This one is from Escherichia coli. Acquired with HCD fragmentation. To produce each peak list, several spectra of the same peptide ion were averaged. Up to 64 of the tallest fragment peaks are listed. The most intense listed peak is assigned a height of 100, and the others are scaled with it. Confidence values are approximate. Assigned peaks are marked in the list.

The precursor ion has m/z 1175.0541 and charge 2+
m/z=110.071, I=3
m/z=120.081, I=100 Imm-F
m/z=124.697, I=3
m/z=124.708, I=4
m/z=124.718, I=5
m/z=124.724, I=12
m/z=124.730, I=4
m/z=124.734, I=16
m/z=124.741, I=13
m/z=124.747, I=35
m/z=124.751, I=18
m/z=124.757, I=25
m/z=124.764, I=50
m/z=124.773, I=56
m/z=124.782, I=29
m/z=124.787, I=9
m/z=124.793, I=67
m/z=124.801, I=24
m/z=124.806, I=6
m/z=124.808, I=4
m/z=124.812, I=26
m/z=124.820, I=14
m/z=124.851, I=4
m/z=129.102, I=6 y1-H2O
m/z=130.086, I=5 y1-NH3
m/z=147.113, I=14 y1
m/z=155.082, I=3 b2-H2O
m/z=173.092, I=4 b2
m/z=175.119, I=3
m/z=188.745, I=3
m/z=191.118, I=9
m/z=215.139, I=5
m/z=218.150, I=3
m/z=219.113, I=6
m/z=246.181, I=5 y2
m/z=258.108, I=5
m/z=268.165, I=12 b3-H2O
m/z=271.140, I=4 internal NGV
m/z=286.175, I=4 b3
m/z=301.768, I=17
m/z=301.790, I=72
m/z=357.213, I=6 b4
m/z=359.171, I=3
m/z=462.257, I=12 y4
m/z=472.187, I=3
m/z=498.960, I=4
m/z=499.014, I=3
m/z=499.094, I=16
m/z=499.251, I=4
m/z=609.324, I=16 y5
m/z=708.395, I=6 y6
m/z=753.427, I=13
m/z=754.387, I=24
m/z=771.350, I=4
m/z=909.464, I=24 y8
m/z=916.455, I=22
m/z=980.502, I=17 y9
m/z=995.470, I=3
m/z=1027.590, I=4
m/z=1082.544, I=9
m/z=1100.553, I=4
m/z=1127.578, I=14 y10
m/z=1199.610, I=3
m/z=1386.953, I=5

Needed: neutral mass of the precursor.
Neutral mass = 2 × (m/z − 1.00728) = 2348.094 Da.

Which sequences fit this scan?
ATLAT(+79.97)NGVEGEVFASNVFSEVK
Est. probability: 99%

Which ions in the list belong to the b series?
b2, b3 and b4.

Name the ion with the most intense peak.
The peak at m/z 120.081 is assigned to Imm-F, which represents the immonium ion of phenylalanine.